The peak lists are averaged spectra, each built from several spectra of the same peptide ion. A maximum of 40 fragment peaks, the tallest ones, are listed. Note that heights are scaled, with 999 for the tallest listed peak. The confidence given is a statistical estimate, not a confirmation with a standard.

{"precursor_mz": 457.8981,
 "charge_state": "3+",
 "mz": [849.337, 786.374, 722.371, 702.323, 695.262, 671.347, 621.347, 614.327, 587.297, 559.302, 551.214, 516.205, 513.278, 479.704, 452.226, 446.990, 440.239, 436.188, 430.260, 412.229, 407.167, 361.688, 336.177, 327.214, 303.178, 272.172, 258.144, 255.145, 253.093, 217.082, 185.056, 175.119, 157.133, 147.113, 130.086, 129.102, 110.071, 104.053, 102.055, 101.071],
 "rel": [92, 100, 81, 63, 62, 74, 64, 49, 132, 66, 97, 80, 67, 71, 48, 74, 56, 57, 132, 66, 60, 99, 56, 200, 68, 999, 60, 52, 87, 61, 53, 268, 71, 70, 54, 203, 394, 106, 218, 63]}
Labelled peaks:
y1+	147.11
y3+	412.23
y4+	513.28
y5+	614.33
y6+	671.35
y6++	336.18
b3+	327.21
b5+	587.30
y1-H2O+	129.10
y1-NH3+	130.09
y2-NH3+	258.14
b4-H2O+	440.24
a5+	559.30
precursor-NH3+++	452.23
imm. Q	101.07
imm. E	102.06
imm. M	104.05
imm. H	110.07
Shortlist:
1. RIGMENGTTHQK, 0.99
Formula: C55H94N20O19S; Monoisotopic mass: 1370.6725 Da; Explained intensity: 41%; Backbone bonds with an ion: 7 of 11

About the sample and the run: The biological source of the sample is Escherichia coli. Precursor fragmentation: HCD.